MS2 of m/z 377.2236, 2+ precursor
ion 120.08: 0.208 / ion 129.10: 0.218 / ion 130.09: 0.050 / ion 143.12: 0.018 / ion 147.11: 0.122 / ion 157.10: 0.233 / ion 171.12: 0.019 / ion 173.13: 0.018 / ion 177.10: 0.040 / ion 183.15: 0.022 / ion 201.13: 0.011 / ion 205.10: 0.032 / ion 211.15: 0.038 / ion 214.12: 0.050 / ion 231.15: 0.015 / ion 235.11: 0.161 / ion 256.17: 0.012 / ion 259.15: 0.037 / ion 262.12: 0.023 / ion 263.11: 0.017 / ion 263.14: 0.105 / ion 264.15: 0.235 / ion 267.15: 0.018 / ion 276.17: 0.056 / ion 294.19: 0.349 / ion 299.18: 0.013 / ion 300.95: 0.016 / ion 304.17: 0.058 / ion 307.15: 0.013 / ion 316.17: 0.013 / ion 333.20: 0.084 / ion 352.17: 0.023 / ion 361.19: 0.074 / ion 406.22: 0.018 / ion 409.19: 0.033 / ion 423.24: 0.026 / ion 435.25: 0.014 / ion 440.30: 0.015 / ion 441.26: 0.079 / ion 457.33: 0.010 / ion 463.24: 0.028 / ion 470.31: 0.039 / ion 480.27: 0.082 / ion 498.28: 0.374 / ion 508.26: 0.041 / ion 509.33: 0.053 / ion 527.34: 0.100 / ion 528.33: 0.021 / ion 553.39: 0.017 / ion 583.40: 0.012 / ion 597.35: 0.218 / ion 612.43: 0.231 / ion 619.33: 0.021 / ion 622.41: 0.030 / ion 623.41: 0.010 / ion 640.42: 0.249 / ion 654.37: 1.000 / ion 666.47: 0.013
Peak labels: y(1) +K 147.11, y(2) +F 294.19, y(3) +F 441.26, y(4) +G 498.28, y(5) +V 597.35, y(5)++ 299.18, y(6) +G 654.37, b(2) +VG 157.10, b(3) +V 256.17, y(1)-NH3 130.09, y(2)-H2O 276.17, y(3)-H2O 423.24, y(4)-H2O 480.27, a(2) 129.10, int. GF-CO 177.10, int. GF 205.10, int. GVG 214.12, int. VGF 304.17, int. GFF 352.17, int. GVGF 361.19, imm(F) 120.08
Possible identities:
  VGVGFFK 0.99
Molecular formula: C38H56N8O8
Monoisotopic mass: 752.4221 Da
Mass error: +14.0 ppm
Cleavages seen: 6 of 6
Precursor neutral mass: 752.433 Da

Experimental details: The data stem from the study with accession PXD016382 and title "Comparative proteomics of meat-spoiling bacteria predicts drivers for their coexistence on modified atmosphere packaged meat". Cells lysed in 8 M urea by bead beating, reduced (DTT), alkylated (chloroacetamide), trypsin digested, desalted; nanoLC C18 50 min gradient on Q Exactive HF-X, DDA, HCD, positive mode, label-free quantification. Experimental condition: material: bacterial cells; medium: meat simulation medium; time: exponential growth phase. The sample was digested using trypsin. MS2 spectra: HCD, acquired on Q Exactive HF-X.